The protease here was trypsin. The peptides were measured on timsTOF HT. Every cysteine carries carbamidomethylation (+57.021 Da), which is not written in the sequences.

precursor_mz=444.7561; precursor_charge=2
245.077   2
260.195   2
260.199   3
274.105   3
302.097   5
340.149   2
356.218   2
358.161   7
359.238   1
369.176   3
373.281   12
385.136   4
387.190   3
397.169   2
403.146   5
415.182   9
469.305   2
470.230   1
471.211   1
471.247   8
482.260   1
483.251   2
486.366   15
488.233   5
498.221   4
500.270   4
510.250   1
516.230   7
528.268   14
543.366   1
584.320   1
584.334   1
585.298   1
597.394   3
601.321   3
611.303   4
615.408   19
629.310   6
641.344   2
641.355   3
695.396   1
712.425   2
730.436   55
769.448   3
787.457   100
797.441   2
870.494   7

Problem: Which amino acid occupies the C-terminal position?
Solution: The residue is lysine (K).

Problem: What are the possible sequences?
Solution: TGDEILIK
Probability correct: 99%

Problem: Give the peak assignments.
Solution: 245.08 -> DE internal; 260.20 -> y2; 274.11 -> b3; 302.10 -> GDE internal; 340.15 -> DEI-H2O internal; 356.22 -> EIL internal; 358.16 -> DEI internal; 373.28 -> y3; 385.14 -> b4-H2O; 403.15 -> b4; 415.18 -> GDEI internal; 469.31 -> EILI internal; 471.25 -> DEIL internal; 486.37 -> y4; 488.23 -> a5; 498.22 -> b5-H2O; 516.23 -> b5; 597.39 -> y5-H2O; 601.32 -> a6; 611.30 -> b6-H2O; 615.41 -> y5; 629.31 -> b6; 712.43 -> y6-H2O; 730.44 -> y6; 769.45 -> y7-H2O; 787.46 -> y7

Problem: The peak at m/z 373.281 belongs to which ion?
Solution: The signal at m/z 373.281 corresponds to y3, namely the last 3 residues (LIK), charge 1+.

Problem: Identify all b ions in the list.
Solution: b3, b4, b5 and b6.

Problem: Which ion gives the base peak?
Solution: The signal at m/z 787.457 corresponds to y7, namely the last 7 residues (GDEILIK), charge 1+.

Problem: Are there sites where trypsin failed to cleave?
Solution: Count: 0.